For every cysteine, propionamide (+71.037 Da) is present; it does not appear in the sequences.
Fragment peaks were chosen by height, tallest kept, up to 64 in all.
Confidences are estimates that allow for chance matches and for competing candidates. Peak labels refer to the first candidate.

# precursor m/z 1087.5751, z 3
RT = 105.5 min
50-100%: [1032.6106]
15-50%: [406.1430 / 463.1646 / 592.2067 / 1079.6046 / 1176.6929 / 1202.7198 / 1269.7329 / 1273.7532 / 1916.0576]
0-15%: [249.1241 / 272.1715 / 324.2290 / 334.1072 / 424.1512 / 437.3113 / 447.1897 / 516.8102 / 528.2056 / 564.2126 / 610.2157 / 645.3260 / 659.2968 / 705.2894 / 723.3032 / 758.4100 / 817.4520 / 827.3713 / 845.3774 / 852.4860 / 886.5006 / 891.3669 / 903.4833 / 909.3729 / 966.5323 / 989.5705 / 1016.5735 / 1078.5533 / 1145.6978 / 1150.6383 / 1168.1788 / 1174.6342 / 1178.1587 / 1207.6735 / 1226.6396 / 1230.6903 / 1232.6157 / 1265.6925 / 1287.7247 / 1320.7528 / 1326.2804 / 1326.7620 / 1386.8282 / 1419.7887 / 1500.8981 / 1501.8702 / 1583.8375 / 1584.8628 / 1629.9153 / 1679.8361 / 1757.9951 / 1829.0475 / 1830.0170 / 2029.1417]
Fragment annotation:
y9	1032.6106
y9++	516.8102
y10 +I	1145.6978
y11 +G	1202.7198
y12 +A	1273.7532
y13 +I	1386.8282
y14 +N	1500.8981
y15 +E	1629.9153
y16 +Q	1757.9951
y17 +A	1829.0475
y18 +S	1916.0576
y19 +L	2029.1417
y22++ +PLL	1176.6929
y23++ +W	1269.7329
y24++ +L	1326.2804
b3 +EFM(+15.99)	424.1512
b5 +GE	610.2157
b6 +L	723.3032
b7 +W	909.3729
b10 +PLL	1232.6157
y22-NH3++	1168.1788
b3-H2O	406.1430
b4-H2O	463.1646
b5-H2O	592.2067
b6-H2O	705.2894
b7-H2O	891.3669
a2	249.1241
PLL internal	324.2290
M(+15.99)GE internal	334.1072
PLLL internal	437.3113
M(+15.99)GEL internal	447.1897
PSAFLE internal	645.3260
Likeliest peptide: EFM(+15.99)GELWPLLLSAQENIAGIPSAFLELKK [strong]
Formula: C152H238N34O43S
Theoretical neutral mass: 3259.7203 Da
Error: -5.2 ppm
Bonds covered: 15 of 28
Observed mass: 3259.703 Da

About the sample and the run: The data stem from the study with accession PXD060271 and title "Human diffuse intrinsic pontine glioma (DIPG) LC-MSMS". organism=Homo sapiens. The peptides result from digestion with trypsin. MS/MS on Q Exactive HF, fragmentation by HCD.